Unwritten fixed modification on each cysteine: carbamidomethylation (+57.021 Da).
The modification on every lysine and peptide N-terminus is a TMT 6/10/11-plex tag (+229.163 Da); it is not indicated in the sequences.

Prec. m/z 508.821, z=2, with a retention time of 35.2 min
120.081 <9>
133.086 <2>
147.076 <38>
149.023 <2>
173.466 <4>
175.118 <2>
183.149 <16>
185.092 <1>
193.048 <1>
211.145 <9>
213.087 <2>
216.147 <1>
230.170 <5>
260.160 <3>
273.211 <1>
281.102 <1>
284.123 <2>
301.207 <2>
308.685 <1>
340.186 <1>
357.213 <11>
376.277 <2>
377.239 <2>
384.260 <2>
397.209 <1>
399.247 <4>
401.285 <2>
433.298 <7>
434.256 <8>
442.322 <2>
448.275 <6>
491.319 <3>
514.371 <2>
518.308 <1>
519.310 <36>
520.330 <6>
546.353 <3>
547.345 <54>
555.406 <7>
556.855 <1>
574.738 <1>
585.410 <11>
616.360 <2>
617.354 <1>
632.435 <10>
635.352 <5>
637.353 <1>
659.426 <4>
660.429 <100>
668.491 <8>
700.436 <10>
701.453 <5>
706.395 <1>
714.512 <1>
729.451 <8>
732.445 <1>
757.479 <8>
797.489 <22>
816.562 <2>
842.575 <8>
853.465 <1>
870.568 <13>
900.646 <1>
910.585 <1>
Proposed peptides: {"FGLLPIQ": "95%"}
Mods: only the fixed ones
Calculated mass: 1015.6269 Da
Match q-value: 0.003
Organism: Chlamydomonas reinhardtii
Observed mass: 1015.627 Da
Cleavage: one end was not made by the enzyme
Labelled peaks: [(120.081, "imm. F"), (147.076, "y1"), (183.149, "internal LP-CO"), (211.145, "internal LP"), (230.170, "cleaved tag"), (260.160, "y2"), (340.186, "y3-NH3"), (357.213, "y3"), (377.239, "b1"), (434.256, "b2"), (547.345, "b3"), (632.435, "a4"), (660.429, "b4"), (757.479, "b5"), (842.575, "a6"), (870.568, "b6")]

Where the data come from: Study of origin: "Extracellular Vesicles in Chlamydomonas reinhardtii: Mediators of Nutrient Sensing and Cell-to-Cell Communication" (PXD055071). The sample was sourced from Chlamydomonas reinhardtii. Sample details: material: extracellular vesicles from culture medium. Proteins were subjected to digestion with trypsin. Fragmentation was carried out by HCD, with Orbitrap Fusion as the instrument.